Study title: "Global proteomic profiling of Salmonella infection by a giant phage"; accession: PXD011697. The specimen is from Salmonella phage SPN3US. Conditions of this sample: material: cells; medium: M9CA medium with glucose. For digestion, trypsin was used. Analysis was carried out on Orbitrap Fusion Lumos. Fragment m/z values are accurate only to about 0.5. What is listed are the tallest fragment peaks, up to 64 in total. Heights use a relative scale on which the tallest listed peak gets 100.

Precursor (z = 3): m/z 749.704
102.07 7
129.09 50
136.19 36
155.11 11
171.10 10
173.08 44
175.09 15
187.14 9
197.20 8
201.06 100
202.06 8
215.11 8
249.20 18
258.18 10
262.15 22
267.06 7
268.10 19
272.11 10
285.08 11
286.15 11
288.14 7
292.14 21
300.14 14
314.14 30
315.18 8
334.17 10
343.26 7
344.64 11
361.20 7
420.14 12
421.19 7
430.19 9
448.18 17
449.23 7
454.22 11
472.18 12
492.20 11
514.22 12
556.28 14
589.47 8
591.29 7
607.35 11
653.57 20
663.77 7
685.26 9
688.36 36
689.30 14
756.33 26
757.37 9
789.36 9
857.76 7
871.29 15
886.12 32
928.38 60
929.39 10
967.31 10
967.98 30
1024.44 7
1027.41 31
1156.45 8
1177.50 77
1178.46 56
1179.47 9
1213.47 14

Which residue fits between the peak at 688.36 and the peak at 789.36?
The interval measures 101.00 and matches threonine (T), residue mass 101.05.

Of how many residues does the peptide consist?
It has 21 residues.

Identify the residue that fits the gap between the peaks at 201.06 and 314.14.
With a residue mass of 113.08, leucine or isoleucine (L/I) matches the gap of 113.08.

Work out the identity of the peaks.
175.09 y_1; 262.15 y_2; 492.20 y_4; 688.36 y_6; 344.64 y_6(2+); 789.36 y_7; 1177.50 y_11; 589.47 y_11(2+); 653.57 y_12(2+); 886.12 y_17(2+); 967.31 y_18(2+); 1024.44 y_19(2+); 201.06 b_2; 314.14 b_3; 173.08 a_2; 286.15 a_3; 136.19 imm(Y); 689.30 y_6 iso1; 1178.46 y_11 iso1

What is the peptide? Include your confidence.
AEIYGGTSYKPGSFTPVTESR 99%

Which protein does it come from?
Uncharacterized protein (SPN3US_0224, G5DEW7), residues 177 to 197.